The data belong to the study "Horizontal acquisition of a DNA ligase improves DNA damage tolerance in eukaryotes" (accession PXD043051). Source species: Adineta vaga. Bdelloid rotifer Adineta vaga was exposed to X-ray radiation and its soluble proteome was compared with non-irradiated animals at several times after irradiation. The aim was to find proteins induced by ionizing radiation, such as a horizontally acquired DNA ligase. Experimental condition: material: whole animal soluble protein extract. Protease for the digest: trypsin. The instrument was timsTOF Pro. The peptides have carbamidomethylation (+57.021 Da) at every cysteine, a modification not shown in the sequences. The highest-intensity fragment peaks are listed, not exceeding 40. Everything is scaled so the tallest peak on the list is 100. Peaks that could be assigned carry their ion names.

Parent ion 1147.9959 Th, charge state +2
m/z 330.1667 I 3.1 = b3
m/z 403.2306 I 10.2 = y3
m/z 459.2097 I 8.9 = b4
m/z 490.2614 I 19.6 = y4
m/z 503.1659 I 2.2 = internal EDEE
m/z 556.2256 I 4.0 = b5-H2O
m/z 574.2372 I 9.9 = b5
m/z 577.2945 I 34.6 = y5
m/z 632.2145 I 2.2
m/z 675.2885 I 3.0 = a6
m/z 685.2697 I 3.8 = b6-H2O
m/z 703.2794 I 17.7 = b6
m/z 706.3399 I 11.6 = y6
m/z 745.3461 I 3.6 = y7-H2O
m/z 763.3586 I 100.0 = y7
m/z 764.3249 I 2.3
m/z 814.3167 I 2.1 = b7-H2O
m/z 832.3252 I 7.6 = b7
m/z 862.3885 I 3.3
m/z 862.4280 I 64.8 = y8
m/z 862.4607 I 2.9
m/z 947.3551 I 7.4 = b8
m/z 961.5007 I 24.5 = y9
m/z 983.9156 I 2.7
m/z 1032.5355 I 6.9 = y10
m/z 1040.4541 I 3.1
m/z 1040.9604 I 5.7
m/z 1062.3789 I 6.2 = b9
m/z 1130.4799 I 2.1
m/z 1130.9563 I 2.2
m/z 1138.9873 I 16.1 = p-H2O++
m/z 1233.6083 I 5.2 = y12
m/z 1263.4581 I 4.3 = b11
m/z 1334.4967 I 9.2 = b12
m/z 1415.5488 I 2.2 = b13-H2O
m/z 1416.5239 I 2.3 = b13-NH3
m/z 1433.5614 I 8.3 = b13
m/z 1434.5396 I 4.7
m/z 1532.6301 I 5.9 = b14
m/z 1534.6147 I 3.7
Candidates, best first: {"DTIEDEEDDSNAVVGESSLDR": "firm"}
PTMs: none; Calculated mass: 2293.9670 Da; Mass error: +4.5 ppm; Matched intensity: 92%; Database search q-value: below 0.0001; Observed mass: 2293.977 Da